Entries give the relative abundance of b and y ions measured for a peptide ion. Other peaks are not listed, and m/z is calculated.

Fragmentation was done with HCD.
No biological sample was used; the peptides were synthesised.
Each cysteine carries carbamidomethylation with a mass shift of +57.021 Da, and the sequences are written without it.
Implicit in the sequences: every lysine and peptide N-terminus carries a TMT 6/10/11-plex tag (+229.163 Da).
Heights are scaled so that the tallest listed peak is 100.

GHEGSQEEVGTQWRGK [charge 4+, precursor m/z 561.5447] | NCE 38
(212.629 24) "b2^2"
(277.150 26) "b3^2"
(287.192 15) "b1"
(305.661 50) "b4^2"
(349.177 20) "b5^2"
(376.276 100) "y1"
(388.242 6) "y4^2"
(413.206 23) "b6^2"
(433.297 18) "y2"
(477.728 26) "b7^2"
(502.796 10) "y6^2"
(531.306 84) "y7^2"
(542.249 15) "b8^2"
(553.293 26) "b3"
(580.841 81) "y8^2"
(610.315 14) "b4"
(645.362 76) "y9^2"
(697.347 13) "b5"
(709.883 68) "y10^2"
(773.912 17) "y11^2"
(817.428 10) "y12^2"
(845.939 12) "y13^2"

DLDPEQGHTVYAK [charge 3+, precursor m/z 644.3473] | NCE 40
(345.197 16) "b1"
(376.276 23) "y1"
(447.313 23) "y2"
(458.281 10) "b2"
(561.275 2) "b8^2"
(573.308 100) "b3"
(610.376 36) "y3"
(611.799 3) "b9^2"
(670.361 5) "b4"
(709.445 19) "y4"
(799.404 17) "b5"
(810.492 15) "y5"
(927.462 10) "b6"
(947.551 1) "y6"
(984.484 18) "b7"
(1004.573 1) "y7"

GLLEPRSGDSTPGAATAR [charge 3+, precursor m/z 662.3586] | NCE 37
(175.119 17) "y1"
(246.156 1) "y2"
(287.192 4) "b1"
(322.180 4) "y7^2"
(347.204 1) "y3"
(400.276 10) "b2"
(448.282 5) "b6^2"
(513.360 14) "b3"
(546.299 3) "y6"
(577.822 37) "b9^2"
(621.338 3) "b10^2"
(642.402 51) "b4"
(643.352 15) "y7"
(671.862 8) "b11^2"
(672.337 100) "y14^2"
(744.400 4) "y8"
(748.899 6) "b13^2"
(784.418 11) "b14^2"
(793.400 3) "y16^2"
(819.936 8) "b15^2"
(831.432 23) "y9"
(870.460 5) "b16^2"
(905.978 5) "b17^2"
(1003.480 2) "y11"
(1090.512 5) "y12"

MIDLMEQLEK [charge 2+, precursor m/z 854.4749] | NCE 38
(361.211 51) "b1"
(376.276 61) "y1"
(474.295 26) "b2"
(505.318 35) "y2"
(589.322 100) "b3"
(618.402 19) "y3"
(702.406 33) "b4"
(746.461 20) "y4"
(833.446 25) "b5"
(875.504 21) "y5"
(962.489 19) "b6"
(1006.544 12) "y6"
(1090.547 21) "b7"
(1119.628 20) "y7"
(1203.631 10) "b8"
(1234.655 6) "y8"
(1347.739 9) "y9"

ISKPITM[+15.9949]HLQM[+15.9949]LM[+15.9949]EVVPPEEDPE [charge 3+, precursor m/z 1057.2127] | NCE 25
(245.113 17) "y2"
(360.140 3) "y3"
(715.278 3) "y6"
(812.331 91) "y7"
(911.399 5) "y8"
(1080.585 4) "b14^2"
(1130.119 19) "b15^2"
(1179.654 100) "b16^2"
(1228.180 1) "b17^2"
(1463.262 4) "b21^2"

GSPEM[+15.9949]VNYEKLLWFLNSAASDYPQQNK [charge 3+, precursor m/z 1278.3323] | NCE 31
(287.192 7) "b1"
(374.224 21) "b2"
(376.276 24) "y1"
(422.248 6) "y5^2"
(490.319 20) "y2"
(503.780 4) "y6^2"
(600.319 8) "b4"
(618.377 15) "y3"
(746.436 5) "y4"
(747.354 3) "b5"
(805.418 11) "b10^2"
(843.489 100) "y5"
(846.423 4) "b6"
(861.960 21) "b11^2"
(918.503 44) "b12^2"
(960.466 2) "b7"
(1006.552 74) "y6"
(1011.542 31) "b13^2"
(1085.076 24) "b14^2"
(1121.579 22) "y7"
(1141.618 22) "b15^2"
(1198.640 14) "b16^2"
(1208.611 33) "y8"
(1242.156 8) "b17^2"
(1277.674 10) "b18^2"
(1291.213 6) "y18^2"
(1313.193 10) "b19^2"
(1350.685 15) "y10"
(1356.709 5) "b20^2"
(1414.223 10) "b21^2"
(1437.717 17) "y11"
(1495.754 6) "b22^2"
(1551.760 19) "y12"
(1609.830 2) "b10"
(1664.844 9) "y13"

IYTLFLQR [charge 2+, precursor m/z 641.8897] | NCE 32
(175.119 84) "y1"
(303.178 6) "y2"
(343.254 76) "b1"
(416.262 6) "y3"
(506.318 22) "b2"
(563.330 14) "y4"
(607.365 29) "b3"
(676.414 13) "y5"
(720.449 71) "b4"
(777.462 25) "y6"
(867.518 99) "b5"
(940.525 100) "y7"
(980.602 50) "b6"
(1108.660 27) "b7"

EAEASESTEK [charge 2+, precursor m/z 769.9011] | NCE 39
(359.213 97) "b1"
(376.276 79) "y1"
(430.250 34) "b2"
(505.318 24) "y2"
(559.292 100) "b3"
(606.366 21) "y3"
(630.330 42) "b4"
(693.398 40) "y4"
(717.362 27) "b5"
(822.441 22) "y5"
(846.404 34) "b6"
(909.473 33) "y6"
(933.436 26) "b7"
(980.510 34) "y7"
(1163.526 19) "b9"
(1180.589 32) "y9"

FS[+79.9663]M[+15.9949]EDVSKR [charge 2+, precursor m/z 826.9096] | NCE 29
(175.119 51) "y1"
(359.742 6) "y4^2"
(377.239 43) "b1"
(532.377 12) "y2"
(544.237 12) "b2"
(619.409 18) "y3"
(718.477 100) "y4"
(820.315 9) "b4"
(833.504 23) "y5"
(935.342 13) "b5"
(962.547 10) "y6"
(1109.582 11) "y7"

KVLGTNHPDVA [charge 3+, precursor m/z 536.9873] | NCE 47
(189.123 9) "y2"
(294.218 29) "b1^2"
(304.150 1) "y3"
(343.752 34) "b2^2"
(400.294 37) "b3^2"
(401.203 7) "y4"
(428.805 56) "b4^2"
(479.328 53) "b5^2"
(536.350 100) "b6^2"
(587.428 34) "b1"
(604.879 3) "b7^2"
(686.497 14) "b2"
(799.581 8) "b3"
(856.602 8) "b4"
(957.650 5) "b5"
(1071.693 14) "b6"

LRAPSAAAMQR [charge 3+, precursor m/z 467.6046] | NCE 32
(175.119 100) "y1"
(250.181 30) "b2^2"
(285.700 11) "b3^2"
(303.178 7) "y2"
(343.254 14) "b1"
(377.742 8) "b5^2"
(413.261 7) "b6^2"
(416.211 14) "y8^2"
(434.218 21) "y3"
(448.779 33) "b7^2"
(484.298 89) "b8^2"
(505.255 27) "y4"
(549.818 57) "b9^2"
(576.292 41) "y5"
(613.847 40) "b10^2"
(647.329 29) "y6"
(734.361 24) "y7"
(831.414 32) "y8"
(902.451 6) "y9"
(967.589 12) "b8"
(1098.629 6) "b9"

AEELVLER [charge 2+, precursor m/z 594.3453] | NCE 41
(175.119 96) "y1"
(301.207 15) "b1"
(304.162 9) "y2"
(417.246 8) "y3"
(430.250 22) "b2"
(516.314 5) "y4"
(559.292 89) "b3"
(629.398 18) "y5"
(672.377 100) "b4"
(758.441 14) "y6"
(771.445 55) "b5"
(884.529 10) "b6"
(887.483 8) "y7"

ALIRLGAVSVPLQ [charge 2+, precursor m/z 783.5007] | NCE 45
(147.076 100) "y1"
(260.160 64) "y2"
(301.207 45) "b1"
(357.213 26) "y3"
(414.291 69) "b2"
(427.295 6) "b6^2"
(462.813 24) "b7^2"
(512.347 14) "b8^2"
(527.375 41) "b3"
(555.863 42) "b9^2"
(605.398 4) "b10^2"
(683.477 12) "b4"
(853.582 7) "b6"
(924.619 11) "b7"
(1023.688 10) "b8"
(1110.720 24) "b9"

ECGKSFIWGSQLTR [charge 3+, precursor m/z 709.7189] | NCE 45
(175.119 100) "y1"
(276.167 14) "y2"
(359.213 59) "b1"
(389.251 10) "y3"
(467.265 12) "b4^2"
(510.781 31) "b5^2"
(517.309 12) "y4"
(519.243 16) "b2"
(576.265 12) "b3"
(584.315 81) "b6^2"
(604.341 13) "y5"
(640.857 40) "b7^2"
(661.363 34) "y6"
(733.897 9) "b8^2"
(762.408 16) "b9^2"
(805.924 6) "b10^2"
(847.442 46) "y7"
(960.526 14) "y8"
(1020.555 6) "b5"
(1107.595 16) "y9"
(1194.627 16) "y10"
(1280.707 6) "b7"